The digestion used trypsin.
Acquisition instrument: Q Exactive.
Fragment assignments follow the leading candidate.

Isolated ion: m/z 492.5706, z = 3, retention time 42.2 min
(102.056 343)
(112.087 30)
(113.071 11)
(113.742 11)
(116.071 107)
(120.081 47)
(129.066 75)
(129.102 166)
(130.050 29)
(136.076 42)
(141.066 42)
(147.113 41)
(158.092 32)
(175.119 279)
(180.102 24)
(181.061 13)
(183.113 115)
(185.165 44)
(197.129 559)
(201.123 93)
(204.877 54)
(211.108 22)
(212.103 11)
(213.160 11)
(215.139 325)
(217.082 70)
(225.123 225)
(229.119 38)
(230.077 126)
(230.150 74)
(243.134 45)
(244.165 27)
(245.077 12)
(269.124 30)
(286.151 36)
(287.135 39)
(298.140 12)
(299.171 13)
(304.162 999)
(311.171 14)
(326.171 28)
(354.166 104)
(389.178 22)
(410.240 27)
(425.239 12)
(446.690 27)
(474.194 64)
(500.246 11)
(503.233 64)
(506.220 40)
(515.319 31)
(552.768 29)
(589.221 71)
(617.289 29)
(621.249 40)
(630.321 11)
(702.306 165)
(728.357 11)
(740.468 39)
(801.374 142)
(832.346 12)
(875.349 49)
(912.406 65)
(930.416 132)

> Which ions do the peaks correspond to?
102.056  a1
112.087  imm. R-NH3
158.092  y1-NH3
175.119  y1
185.165  internal-VI-CO
201.123  internal-EV-CO
211.108  internal-EV-H2O
213.160  internal-VI
215.139  a2
217.082  internal-DE-CO
225.123  b2-H2O
229.119  internal-EV
243.134  b2
245.077  internal-DE
286.151  y2-H2O
287.135  y2-NH3
304.162  y2
354.166  b3-H2O
389.178  y6^2
446.690  y7^2
474.194  internal-DRDS
500.246  internal-IDRD
503.233  y8^2
506.220  y4
552.768  y9^2
617.289  y10^2
621.249  y5
875.349  y7-NH3

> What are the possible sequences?
1) ELEVIDRDSDER - very strong

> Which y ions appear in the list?
y1, y2, y4, y5, y6, y7, y8, y9 and y10.